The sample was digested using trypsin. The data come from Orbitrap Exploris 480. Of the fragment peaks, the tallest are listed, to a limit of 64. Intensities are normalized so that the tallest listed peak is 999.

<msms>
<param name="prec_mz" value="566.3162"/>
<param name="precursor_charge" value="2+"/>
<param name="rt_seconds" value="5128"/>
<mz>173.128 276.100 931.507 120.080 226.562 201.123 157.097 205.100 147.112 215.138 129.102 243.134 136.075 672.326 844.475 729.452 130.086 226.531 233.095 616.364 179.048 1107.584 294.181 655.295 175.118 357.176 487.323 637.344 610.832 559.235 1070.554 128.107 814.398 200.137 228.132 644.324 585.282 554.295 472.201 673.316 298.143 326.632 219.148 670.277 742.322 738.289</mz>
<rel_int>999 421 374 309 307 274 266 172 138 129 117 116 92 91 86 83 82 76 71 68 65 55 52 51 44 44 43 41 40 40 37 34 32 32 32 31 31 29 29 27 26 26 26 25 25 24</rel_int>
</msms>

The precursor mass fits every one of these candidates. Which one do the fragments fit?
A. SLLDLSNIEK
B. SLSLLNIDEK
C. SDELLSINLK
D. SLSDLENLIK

Best fit: D
The counts of b and y ions that match are 3 for A, 4 for B, 2 for C and 7 for D.

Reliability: near certain
Peak annotations: 129.10 y1-H2O, 130.09 y1-NH3, 147.11 y1, 173.13 a2, 200.14 internal NL-CO, 201.12 b2, 215.14 internal LE-CO, 228.13 internal NL, 243.13 internal LE, 357.18 internal LEN, 472.20 internal DLEN, 487.32 y4, 616.36 y5, 729.45 y6, 742.32 b7-NH3, 844.48 y7, 931.51 y8